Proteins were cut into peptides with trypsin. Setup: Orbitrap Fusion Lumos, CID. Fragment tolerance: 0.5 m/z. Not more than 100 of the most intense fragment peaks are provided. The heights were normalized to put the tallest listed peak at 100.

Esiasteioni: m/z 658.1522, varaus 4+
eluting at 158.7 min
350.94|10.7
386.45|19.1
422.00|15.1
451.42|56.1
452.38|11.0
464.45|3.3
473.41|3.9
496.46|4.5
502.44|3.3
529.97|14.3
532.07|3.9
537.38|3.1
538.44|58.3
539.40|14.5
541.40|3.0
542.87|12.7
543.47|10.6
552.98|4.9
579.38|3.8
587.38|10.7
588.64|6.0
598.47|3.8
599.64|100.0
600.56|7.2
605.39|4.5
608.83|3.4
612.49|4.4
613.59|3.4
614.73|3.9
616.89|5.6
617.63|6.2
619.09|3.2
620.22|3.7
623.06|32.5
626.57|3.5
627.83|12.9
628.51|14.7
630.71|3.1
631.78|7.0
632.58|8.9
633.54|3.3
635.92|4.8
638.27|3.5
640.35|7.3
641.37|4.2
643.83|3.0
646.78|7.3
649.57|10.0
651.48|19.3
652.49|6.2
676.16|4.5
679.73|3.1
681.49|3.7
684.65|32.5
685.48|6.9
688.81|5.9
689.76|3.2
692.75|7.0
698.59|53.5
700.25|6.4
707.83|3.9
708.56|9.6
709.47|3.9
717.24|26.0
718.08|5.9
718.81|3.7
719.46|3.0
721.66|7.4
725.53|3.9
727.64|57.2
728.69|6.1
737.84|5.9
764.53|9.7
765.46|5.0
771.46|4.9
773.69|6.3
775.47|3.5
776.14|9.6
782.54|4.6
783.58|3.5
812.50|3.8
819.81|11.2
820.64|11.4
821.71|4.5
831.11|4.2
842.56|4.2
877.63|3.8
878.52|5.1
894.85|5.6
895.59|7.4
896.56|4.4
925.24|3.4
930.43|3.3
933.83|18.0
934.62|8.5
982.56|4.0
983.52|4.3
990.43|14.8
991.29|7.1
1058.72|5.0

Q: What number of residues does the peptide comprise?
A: Its length is 20 residues.

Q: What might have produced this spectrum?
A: (+304.21)-GPQLAAQNLGISLANLLLSK(+304.21)
How sure: near certain, 99%

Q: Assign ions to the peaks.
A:
599.64	b9++
538.44	y2
451.42	y1
684.65	b11++
717.24	y11++
651.48	y3
386.45	b5++
933.83	b16++
990.43	b17++
539.40	y2 isotope
627.83	b10++
452.38	y1 isotope
350.94	b4++
587.38	b3
764.53	y4
652.49	y3 isotope
765.46	y4 isotope
771.46	b5
842.56	b6
877.63	y5